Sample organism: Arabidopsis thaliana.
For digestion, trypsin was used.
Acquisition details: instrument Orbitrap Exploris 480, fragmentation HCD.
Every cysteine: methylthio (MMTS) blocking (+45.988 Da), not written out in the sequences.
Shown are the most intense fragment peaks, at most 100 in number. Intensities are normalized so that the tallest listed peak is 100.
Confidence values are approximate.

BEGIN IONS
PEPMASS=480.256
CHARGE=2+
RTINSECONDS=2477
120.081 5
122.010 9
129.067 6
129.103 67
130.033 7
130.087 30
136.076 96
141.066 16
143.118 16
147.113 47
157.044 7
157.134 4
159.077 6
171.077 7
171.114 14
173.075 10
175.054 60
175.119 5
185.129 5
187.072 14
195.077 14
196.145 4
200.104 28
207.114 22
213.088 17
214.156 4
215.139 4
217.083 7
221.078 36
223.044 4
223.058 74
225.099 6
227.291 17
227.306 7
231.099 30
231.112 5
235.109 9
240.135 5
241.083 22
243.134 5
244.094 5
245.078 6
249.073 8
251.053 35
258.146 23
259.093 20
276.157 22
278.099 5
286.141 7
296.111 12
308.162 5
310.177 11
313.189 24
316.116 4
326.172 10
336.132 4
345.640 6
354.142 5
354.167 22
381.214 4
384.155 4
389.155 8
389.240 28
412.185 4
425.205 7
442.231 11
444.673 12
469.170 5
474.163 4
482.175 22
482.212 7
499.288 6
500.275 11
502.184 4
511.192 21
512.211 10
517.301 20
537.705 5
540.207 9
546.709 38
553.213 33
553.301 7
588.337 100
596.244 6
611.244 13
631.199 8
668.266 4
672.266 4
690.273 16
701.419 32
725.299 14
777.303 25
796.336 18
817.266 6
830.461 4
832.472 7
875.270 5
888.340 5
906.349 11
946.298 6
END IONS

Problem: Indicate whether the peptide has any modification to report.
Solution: No.

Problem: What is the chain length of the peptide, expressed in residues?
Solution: Its length is 8 residues.

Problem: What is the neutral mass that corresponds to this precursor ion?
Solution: Evaluating 2 × (m/z − 1.00728) gives 958.497 Da.

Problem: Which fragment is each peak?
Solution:
588.337 y5
129.103 y1-18
147.113 y1
701.419 y6
231.099 a2
130.087 y1-17
389.240 y3
313.189 IAQ internal
258.146 y2-18
354.167 b3-18
276.157 y2
241.083 b2-18
259.093 b2
517.301 y4
500.275 y4-17
442.231 EIAQ internal
425.205 b4-18
499.288 y4-18
830.461 y7

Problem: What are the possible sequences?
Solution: EEIAQIEK
Reliability: 99%
Lower-ranked matches: none close

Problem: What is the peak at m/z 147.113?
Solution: Identity of m/z 147.113: y1 - the last residue (K), charge 1+.

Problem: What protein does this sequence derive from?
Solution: Glycine dehydrogenase (decarboxylating) 1, mitochondrial (GLDP1, Q94B78), residues 951 to 958; number of other genes with the same peptide: 2.